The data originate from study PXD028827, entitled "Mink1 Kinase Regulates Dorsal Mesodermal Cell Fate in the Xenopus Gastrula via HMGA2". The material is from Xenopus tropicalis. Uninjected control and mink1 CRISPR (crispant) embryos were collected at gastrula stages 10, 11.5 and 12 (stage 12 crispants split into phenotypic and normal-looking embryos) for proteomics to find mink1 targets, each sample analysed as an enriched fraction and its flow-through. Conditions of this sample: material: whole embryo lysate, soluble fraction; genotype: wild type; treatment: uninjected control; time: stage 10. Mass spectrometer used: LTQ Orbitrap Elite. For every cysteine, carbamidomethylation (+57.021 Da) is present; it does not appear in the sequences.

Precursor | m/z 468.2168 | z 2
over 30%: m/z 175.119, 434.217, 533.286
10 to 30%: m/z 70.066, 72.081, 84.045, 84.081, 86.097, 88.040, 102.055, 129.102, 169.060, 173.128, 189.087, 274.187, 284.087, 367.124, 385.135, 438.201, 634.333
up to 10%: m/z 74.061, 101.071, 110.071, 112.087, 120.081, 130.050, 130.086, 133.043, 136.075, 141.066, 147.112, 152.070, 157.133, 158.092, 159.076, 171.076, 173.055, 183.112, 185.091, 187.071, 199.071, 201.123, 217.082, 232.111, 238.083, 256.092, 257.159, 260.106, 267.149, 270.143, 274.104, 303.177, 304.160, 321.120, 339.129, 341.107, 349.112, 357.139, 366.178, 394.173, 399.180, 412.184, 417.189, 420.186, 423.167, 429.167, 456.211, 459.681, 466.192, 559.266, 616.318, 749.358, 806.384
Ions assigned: 72.081 = immonium V, 74.061 = immonium T, 84.045 = immonium E-H2O, 88.040 = immonium D, 102.055 = a1, 112.087 = immonium R-NH3, 133.043 = immonium C(cam), 158.092 = y1-NH3, 159.076 = a2, 169.060 = b2-H2O, 173.055 = internal-GD, 173.128 = internal-TV-CO, 175.119 = y1, 183.112 = internal-TV-H2O, 187.071 = b2, 189.087 = internal-DT-CO, 199.071 = internal-DT-H2O, 201.123 = internal-TV, 217.082 = internal-DT, 232.111 = internal-VC-CO, 257.159 = y2-NH3, 260.106 = internal-VC, 267.149 = y4++, 274.104 = a3, 274.187 = y2, 284.087 = b3-H2O, 366.178 = y6-H2O++, 385.135 = b4-H2O, 417.189 = y3-NH3, 434.217 = y3, 533.286 = y4, 616.318 = y5-H2O, 634.333 = y5, 749.358 = y6, 806.384 = y7
Candidate: EGDTVCVR
Confidence: very high
Precursor error: +1.3 ppm; Explained intensity: 70%; Bond coverage: 7 of 7; Neutral mass: 934.419 Da